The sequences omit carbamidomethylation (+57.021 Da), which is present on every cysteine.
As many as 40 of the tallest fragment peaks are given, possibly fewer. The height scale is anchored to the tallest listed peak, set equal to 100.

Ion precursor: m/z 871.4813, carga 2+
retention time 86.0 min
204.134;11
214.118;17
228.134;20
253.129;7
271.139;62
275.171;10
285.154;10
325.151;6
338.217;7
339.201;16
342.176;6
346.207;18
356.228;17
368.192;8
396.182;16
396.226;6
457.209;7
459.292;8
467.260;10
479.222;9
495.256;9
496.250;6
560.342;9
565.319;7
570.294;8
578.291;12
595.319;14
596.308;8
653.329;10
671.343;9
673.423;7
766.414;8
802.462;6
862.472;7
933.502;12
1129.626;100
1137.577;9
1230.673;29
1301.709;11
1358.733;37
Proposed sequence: VNGLGATPVMELTIAAGK, probability 0.99
Modified residues: none
Chemical formula: C76H132N20O24S
Mass error: +2.1 ppm
Bonds covered: 14 of 17
Protein match: 3,4-dihydroxy-2-butanone kinase (AXG93_3415s1380, A0A176WEB1)
Organism: Marchantia polymorpha
Order not fixed by the main ion series: V1-N2, P8-V9, G17-K18
Identified fragments: 204.134 is y2, 275.171 is y3, 346.207 is y4, 459.292 is y5, 560.342 is y6, 673.423 is y7, 802.462 is y8, 933.502 is y9, 467.260 is y9(2+), 1129.626 is y11, 565.319 is y11(2+), 1230.673 is y12, 1301.709 is y13, 1358.733 is y14, 214.118 is b2, 271.139 is b3, 253.129 is b3-H2O, 495.256 is b6-NH3, 595.319 is b7-H2O, 596.308 is b7-NH3, 862.472 is p-H2O(2+), 228.134 is int(GLG), 285.154 is int(NGL), 342.176 is int(NGLG), 457.209 is int(PVME), 570.294 is int(PVMEL), 671.343 is int(PVMELT)

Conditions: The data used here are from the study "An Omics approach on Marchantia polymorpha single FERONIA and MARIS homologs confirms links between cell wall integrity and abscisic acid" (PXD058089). Biological source: Marchantia polymorpha. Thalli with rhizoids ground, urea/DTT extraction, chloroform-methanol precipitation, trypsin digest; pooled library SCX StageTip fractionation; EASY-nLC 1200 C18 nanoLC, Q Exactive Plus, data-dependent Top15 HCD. The sample: run type: fraction series; material: thallus with rhizoids; pooled conditions: Tak-1, Tak-2, Mpfer-1, Mpmri-1; extract: strong cation exchange fractionation; fraction: SCX fraction 7. Enzyme: trypsin. The instrument was Q Exactive Plus, and the fragmentation method was HCD.